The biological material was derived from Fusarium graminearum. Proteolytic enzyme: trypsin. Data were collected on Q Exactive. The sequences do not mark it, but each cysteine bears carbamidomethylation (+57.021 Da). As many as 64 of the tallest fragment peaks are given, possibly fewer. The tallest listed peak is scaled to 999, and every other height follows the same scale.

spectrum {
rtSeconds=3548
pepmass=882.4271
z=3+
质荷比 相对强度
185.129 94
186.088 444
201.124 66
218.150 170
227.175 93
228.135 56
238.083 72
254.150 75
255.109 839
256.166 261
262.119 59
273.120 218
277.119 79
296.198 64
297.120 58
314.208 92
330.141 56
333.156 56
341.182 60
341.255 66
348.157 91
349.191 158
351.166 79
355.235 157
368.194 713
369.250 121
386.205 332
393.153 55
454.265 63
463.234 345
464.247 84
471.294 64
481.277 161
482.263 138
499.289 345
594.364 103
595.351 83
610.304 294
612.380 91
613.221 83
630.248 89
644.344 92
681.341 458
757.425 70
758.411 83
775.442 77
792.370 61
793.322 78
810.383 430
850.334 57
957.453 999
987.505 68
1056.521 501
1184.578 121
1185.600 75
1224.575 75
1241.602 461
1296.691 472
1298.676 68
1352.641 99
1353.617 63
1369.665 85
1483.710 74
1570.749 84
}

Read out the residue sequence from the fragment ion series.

The precursor at m/z 882.4271, charge 3+, has a neutral mass of 2644.259 Da.

From a start of water plus a proton (19.018), the y ions read from the C-terminal end:
y2 218.150: +199.132 = a gap consistent with A + K
y3 349.191: +131.041 = M
y4 463.234: +114.043 = N
y5 610.304: +147.070 = F
y6 681.341: +71.037 = A
y7 810.383: +129.042 = E
y8 957.453: +147.070 = F
y9 1056.521: +99.068 = V
y10 1184.578: +128.057 = Q
y11 1241.602: +57.024 = G
y12 1369.665: +128.063 = Q
y13 1483.710: +114.045 = N
y14 1570.749: +87.039 = S
From the last y ion to the intact peptide (MH+): 1074.52 = residues not identified by this step

Reading the b ions from the N-terminus, with a proton (1.007) as the start:
b2 186.088: +185.081 = a gap consistent with A + N, or G + Q
b3 273.120: +87.032 = S
b4 386.205: +113.085 = L/I
b5 499.289: +113.084 = L/I
b7 775.442: +276.153 = a gap consistent with L/I + Y

Given the precursor mass, the b ion at 775.442 and the y ion at 1570.749 break bonds that are 300.08 apart: residues not identified by this step

Combined: <gap 185.081>SLL<gap 276.153><gap 300.08>SNQGQVFEAFNM<gap 199.132>. These steps give only the mass of each gap. L is written for L/I.

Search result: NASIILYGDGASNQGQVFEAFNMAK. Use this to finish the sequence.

185.081 Da is NA, whose residues add up to 185.080.
276.153 Da is LY, whose residues add up to 276.147.
300.08 Da is GDGA, whose residues add up to 300.107.
199.132 Da is AK, whose residues add up to 199.132.
Whole peptide: calculated 2644.259 Da, measured 2644.259.

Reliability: 99%
Fragment ions:
b2 186.088
y2-NH3 201.124
y2 218.150
internal II 227.175
internal QV 228.135
b3-H2O 255.109
internal FN 262.119
b3 273.120
internal FE 277.119
internal SII-H2O 296.198
internal SII 314.208
internal SNQ 330.141
internal AFN 333.156
internal FEA 348.157
y3 349.191
b4-H2O 368.194
b4 386.205
y4 463.234
a5 471.294
b5-H2O 481.277
b5-NH3 482.263
b5 499.289
b6-H2O 594.364
b6-NH3 595.351
y5 610.304
y6 681.341
b7-H2O 757.425
b7-NH3 758.411
b7 775.442
y7-H2O 792.370
y7 810.383
y8 957.453
y9 1056.521
y10 1184.578
y11-NH3 1224.575
y11 1241.602
y12-NH3 1352.641
y12 1369.665
y13 1483.710
y14 1570.749